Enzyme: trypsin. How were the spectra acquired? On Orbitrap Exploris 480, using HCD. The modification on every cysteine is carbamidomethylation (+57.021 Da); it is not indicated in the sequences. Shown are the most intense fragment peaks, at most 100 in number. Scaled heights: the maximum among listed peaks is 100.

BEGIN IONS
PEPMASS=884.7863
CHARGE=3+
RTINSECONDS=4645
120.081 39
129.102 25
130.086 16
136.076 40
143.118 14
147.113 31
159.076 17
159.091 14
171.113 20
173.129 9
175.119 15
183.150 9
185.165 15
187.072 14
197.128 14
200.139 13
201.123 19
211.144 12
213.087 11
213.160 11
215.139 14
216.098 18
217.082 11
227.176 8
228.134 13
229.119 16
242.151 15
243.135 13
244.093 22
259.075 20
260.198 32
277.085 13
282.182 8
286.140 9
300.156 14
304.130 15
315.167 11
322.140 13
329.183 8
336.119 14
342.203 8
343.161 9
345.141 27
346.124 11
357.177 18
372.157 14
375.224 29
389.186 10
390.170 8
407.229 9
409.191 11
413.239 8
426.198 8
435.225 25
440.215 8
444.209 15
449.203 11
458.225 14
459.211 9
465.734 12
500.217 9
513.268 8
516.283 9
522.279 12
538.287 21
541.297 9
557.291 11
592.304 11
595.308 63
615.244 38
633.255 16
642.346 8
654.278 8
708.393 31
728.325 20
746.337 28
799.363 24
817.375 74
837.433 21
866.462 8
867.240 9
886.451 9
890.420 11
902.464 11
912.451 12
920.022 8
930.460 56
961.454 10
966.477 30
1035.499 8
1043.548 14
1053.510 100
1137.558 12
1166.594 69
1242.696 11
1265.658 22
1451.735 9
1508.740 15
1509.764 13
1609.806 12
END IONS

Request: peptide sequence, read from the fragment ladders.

Charge 3+ and m/z 884.7863 put the neutral mass of the precursor at 2651.337 Da.

y series, C-terminal residue first, counted from water plus a proton (19.018):
y1 147.113: +128.095 = K
y2 260.198: +113.085 = L/I
y3 375.224: +115.026 = D
y4 538.287: +163.063 = Y
y5 595.308: +57.021 = G
y6 708.393: +113.085 = L/I
y7 837.433: +129.040 = E
y8 966.477: +129.044 = E
y9 1053.510: +87.033 = S
y10 1166.594: +113.084 = L/I
y11 1265.658: +99.064 = V
y? 1451.735: +186.077 = a gap (could be W, or A + D, or E + G, in either order)
y? 1508.740: +57.005 = G
y? 1609.806: +101.066 = T
Step from the last y ion to MH+: 1042.54 = an unresolved gap

From the N-terminus, the b series, with one proton (1.007) as its origin:
b2 277.085: +276.078 = a gap (could be E + M(+15.99), in either order)
b3 390.170: +113.085 = L/I
b5 633.255: +243.085 = a gap (could be D + Q, or E + N, or G + W, in either order)
b6 746.337: +113.082 = L/I
b7 817.375: +71.038 = A
b8 930.460: +113.085 = L/I
b9 1043.548: +113.088 = L/I

The steps fix [276.078]L[243.085]LALLTG[186.077]VLSEELGYDLK, where a mass stands for residues that they leave open. L is written for L/I.

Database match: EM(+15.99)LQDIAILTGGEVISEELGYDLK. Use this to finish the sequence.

EM(+15.99) accounts for the 276.078 gap (calc. 276.078).
QD accounts for the 243.085 gap (calc. 243.086).
GE accounts for the 186.077 gap (calc. 186.064).
The whole peptide comes to 2651.325 Da, against 2651.337 measured.

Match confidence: 0.99
Marked peaks:
147.113  y1
260.198  y2
375.224  y3
538.287  y4
595.308  y5
708.393  y6
837.433  y7
966.477  y8
1053.510  y9
1166.594  y10
1265.658  y11
1451.735  y13
1508.740  y14
1609.806  y15
277.085  b2
390.170  b3
633.255  b5
746.337  b6
817.375  b7
930.460  b8
1043.548  b9
129.102  y1-H2O
130.086  y1-NH3
1035.499  y9-H2O
213.087  b2-CH4SO
259.075  b2-H2O
372.157  b3-H2O
500.217  b4-H2O
615.244  b5-H2O
728.325  b6-H2O
799.363  b7-H2O
866.462  b8-CH4SO
912.451  b8-H2O
902.464  a8
143.118  internal-LG-CO
159.076  internal-TG
171.113  internal-LG
173.129  internal-IS-CO
185.165  internal-VI-CO
187.072  internal-GE
197.128  internal-LT-H2O
201.123  internal-IS
213.160  internal-VI
215.139  internal-LT
216.098  internal-TGG
217.082  internal-SE
227.176  internal-IL
229.119  internal-DI
242.151  internal-LQ
243.135  internal-EL
244.093  internal-QD
286.140  internal-GEV
300.156  internal-DIA
329.183  internal-LTGG
336.119  internal-GYD
342.203  internal-EVI
343.161  internal-GGEV
345.141  internal-TGGE
346.124  internal-SEE
357.177  internal-LQD
389.186  internal-M(+15.99)LQ
413.239  internal-DIAI
449.203  internal-LGYD
459.211  internal-ISEE
136.076  immonium Y